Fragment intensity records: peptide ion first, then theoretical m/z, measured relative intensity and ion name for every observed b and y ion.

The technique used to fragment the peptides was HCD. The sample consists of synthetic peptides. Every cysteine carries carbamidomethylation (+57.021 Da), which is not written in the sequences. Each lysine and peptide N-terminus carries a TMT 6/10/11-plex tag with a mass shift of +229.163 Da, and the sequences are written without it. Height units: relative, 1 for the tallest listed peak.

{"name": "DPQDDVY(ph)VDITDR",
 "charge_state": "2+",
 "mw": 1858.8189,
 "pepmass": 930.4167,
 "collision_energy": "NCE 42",
 "moz": [175.119,290.146,345.197,391.194,442.250,504.278,570.308,619.305,685.335,800.362,899.431,961.403,1060.471,1142.460,1175.498,1290.525,1515.636],
 "intensity": [0.64,0.09,1.00,0.10,0.04,0.52,0.06,0.07,0.13,0.31,0.12,0.03,0.08,0.02,0.06,0.02,0.05],
 "annotation": ["y1","y2","b1","y3","b2","y4","b3","y5","b4","b5","b6","y7","y8","b7","y9","y10","y12"]}

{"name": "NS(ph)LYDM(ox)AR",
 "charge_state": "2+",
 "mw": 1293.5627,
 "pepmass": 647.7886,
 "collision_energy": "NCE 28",
 "moz": [175.119,246.156,344.213,393.191,508.218,511.211,671.282,784.366,787.359,902.386,1049.421],
 "intensity": [0.70,0.11,0.37,1.00,0.17,0.33,0.21,0.47,0.18,0.69,0.10],
 "annotation": ["y1","y2","b1","y3","y4","b2","y5","y6","b4","b5","b6"]}

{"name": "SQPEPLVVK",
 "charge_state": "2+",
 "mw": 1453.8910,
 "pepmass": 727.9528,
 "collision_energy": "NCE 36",
 "moz": [317.202,376.276,392.778,445.261,475.344,542.314,574.413,671.356,687.497,784.549,881.493,913.592,980.561,1010.645,1079.630,1138.703],
 "intensity": [0.44,0.69,0.02,1.00,0.39,0.03,0.31,0.61,0.07,0.90,0.23,0.10,0.34,0.92,0.18,0.03],
 "annotation": ["b1","y1","y5 2+","b2","y2","b3","y3","b4","y4","y5","b6","y6","b7","y7","b8","y8"]}

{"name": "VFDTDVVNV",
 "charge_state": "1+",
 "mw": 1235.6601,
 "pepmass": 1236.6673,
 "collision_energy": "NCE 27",
 "moz": [329.239,476.307,591.334,692.382,807.409,906.477,908.436,1005.545,1119.588],
 "intensity": [0.22,0.15,0.60,0.15,0.99,0.94,0.02,1.00,0.40],
 "annotation": ["b1","b2","b3","b4","b5","b6","y8","b7","b8"]}

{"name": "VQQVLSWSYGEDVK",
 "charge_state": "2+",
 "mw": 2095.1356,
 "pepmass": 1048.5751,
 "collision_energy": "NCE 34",
 "moz": [329.239,376.276,457.297,475.344,585.356,590.371,684.424,719.414,776.435,797.508,884.540,939.498,1026.531,1070.620,1157.652,1212.610,1299.642,1320.715,1377.736,1412.726,1506.779,1511.794,1621.806,1639.853,1720.874,1767.911],
 "intensity": [0.49,0.63,0.36,1.00,0.53,0.21,0.62,0.07,0.27,0.48,0.31,0.18,0.34,0.08,0.08,0.14,0.21,0.02,0.01,0.15,0.02,0.05,0.10,0.02,0.02,0.02],
 "annotation": ["b1","y1","b2","y2","b3","y3","b4","y4","y5","b5","b6","y6","y7","b7","b8","y8","y9","b9","b10","y10","b11","y11","b12","y12","b13","y13"]}

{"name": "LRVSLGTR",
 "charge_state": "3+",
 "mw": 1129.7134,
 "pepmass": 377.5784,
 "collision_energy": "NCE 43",
 "moz": [175.119,223.640,250.181,276.167,299.716,333.188,343.254,394.741,399.774,428.284,446.272,499.355,533.304,598.424,632.373,685.456],
 "intensity": [1.00,0.01,0.39,0.11,0.05,0.74,0.43,0.05,0.04,0.12,0.29,0.01,0.43,0.01,0.19,0.01],
 "annotation": ["y1","y4 2+","b2 2+","y2","b3 2+","y3","b1","y7 2+","b5 2+","b6 2+","y4","b2","y5","b3","y6","b4"]}

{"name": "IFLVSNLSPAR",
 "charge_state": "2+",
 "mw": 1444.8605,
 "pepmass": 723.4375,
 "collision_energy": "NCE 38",
 "moz": [175.119,246.156,343.209,343.254,430.241,490.323,543.325,603.407,657.368,702.475,744.400,789.507,843.468,903.550,956.552,1016.634,1103.621],
 "intensity": [0.55,0.02,0.25,1.00,0.14,0.51,0.09,0.50,0.07,0.33,0.28,0.14,0.22,0.21,0.21,0.10,0.65],
 "annotation": ["y1","y2","y3","b1","y4","b2","y5","b3","y6","b4","y7","b5","y8","b6","y9","b7","y10"]}

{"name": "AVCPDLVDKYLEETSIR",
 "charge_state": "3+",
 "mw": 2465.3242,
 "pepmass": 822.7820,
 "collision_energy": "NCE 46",
 "moz": [175.119,288.203,301.207,375.235,400.276,476.283,560.306,605.325,684.390,728.915,734.368,741.904,772.386,810.447,847.452,847.980,866.989,885.470,905.493,931.510,954.020,984.539,1010.515,1099.566,1367.773,1482.800],
 "intensity": [0.51,0.06,1.00,0.06,0.54,0.19,0.34,0.17,0.07,0.04,0.06,0.01,0.43,0.03,0.08,0.02,0.01,0.09,0.02,0.02,0.02,0.04,0.07,0.07,0.03,0.02],
 "annotation": ["y1","y2","b1","y3","b2","y4","b3","y5","y9 2+","b9 2+","y6","y10 2+","b5","b10 2+","y7","y12 2+","b11 2+","b6","y13 2+","b12 2+","y14 2+","b7","y8","b8","y9","y10"]}

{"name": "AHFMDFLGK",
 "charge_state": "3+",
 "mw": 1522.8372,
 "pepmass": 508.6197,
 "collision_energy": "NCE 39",
 "moz": [219.637,293.171,301.207,358.691,376.276,416.205,433.297,438.266,489.739,546.381,585.335,693.450,716.375,808.477,831.402,939.517,978.471],
 "intensity": [0.10,0.31,0.14,0.05,0.11,1.00,0.98,0.85,0.02,0.33,0.19,0.12,0.03,0.12,0.23,0.02,0.03],
 "annotation": ["b2 2+","b3 2+","b1","b4 2+","y1","b5 2+","y2","b2","b6 2+","y3","b3","y4","b4","y5","b5","y6","b6"]}